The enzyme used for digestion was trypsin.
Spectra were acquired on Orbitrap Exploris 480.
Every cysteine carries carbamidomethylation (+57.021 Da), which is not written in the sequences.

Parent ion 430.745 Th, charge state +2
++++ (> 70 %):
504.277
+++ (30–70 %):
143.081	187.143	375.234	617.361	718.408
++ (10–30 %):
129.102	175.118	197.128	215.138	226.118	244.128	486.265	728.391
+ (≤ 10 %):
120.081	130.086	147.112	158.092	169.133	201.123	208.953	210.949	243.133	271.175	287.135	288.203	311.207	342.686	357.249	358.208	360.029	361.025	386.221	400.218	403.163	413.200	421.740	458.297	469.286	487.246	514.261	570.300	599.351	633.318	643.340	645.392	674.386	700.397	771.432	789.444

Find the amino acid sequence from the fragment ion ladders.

In neutral form, the 2+ precursor at m/z 430.745 has a mass of 859.475 Da.

y ions: C-terminus first, starting mass water plus a proton (19.018):
y1 175.118: +156.100 = R
y2 288.203: +113.085 = L/I
y3 375.234: +87.031 = S
y4 504.277: +129.043 = E
y5 617.361: +113.084 = L/I
y6 718.408: +101.047 = T
y7 789.444: +71.036 = A
Difference between MH+ and the last y ion: 71.04 = A

b ions, from the N-terminus, starting at a proton (1.007):
b2 143.081: +142.074 = perhaps A + A
b3 244.128: +101.047 = T

The matched peptide reads AATLESLR and has a calculated mass of 859.476 Da. The steps do not tell L from I, so the letters chosen there are not shown by the ladders.

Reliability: 0.99
Marked peaks: 504.277 y4; 187.143 internal TL-CO; 718.408 y6; 617.361 y5; 375.234 y3; 143.081 b2; 175.118 y1; 226.118 b3-H2O; 197.128 internal TL-H2O; 215.138 internal TL; 244.128 b3; 486.265 y4-H2O; 386.221 y7-H2O++; 158.092 y1-NH3; 789.444 y7; 271.175 y2-NH3; 201.123 internal SL; 358.208 y3-NH3; 288.203 y2; 771.432 y7-H2O; 700.397 y6-H2O; 487.246 y4-NH3; 243.133 internal LE; 421.740 parent-H2O++; 599.351 y5-H2O